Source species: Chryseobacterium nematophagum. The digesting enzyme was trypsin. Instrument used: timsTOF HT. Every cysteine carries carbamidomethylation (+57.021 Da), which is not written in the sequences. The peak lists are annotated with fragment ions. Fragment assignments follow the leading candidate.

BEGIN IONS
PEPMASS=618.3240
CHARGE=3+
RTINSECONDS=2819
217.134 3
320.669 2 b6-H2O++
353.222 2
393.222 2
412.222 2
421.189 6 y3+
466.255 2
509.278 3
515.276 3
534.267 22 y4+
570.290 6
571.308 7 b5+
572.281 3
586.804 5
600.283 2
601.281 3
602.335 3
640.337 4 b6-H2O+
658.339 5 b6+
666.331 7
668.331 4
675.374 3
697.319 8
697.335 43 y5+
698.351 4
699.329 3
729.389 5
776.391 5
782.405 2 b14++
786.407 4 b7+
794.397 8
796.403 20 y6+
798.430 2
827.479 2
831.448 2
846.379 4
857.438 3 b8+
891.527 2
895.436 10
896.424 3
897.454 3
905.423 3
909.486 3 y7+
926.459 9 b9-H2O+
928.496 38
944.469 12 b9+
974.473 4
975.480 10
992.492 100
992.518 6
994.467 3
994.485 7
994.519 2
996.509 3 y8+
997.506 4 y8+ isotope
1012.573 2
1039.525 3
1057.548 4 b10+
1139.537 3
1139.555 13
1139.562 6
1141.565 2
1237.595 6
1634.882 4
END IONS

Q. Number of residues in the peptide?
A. Length: 16 residues.

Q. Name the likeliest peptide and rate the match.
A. KVDDLSQASLVYLMDR (prob. 0.99)

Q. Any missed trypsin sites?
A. 1 in total, after K1.

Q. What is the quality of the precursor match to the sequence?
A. The expected m/z is 618.3206, making the error +5.5 ppm.

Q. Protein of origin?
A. LysM peptidoglycan-binding domain-containing protein (D1631_01770, A0A3M7TBZ6), residues 531 to 546 (not unique: other genes encoding it, 1).

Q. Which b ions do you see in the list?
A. b5, b6, b7, b8, b9, b10 and b14.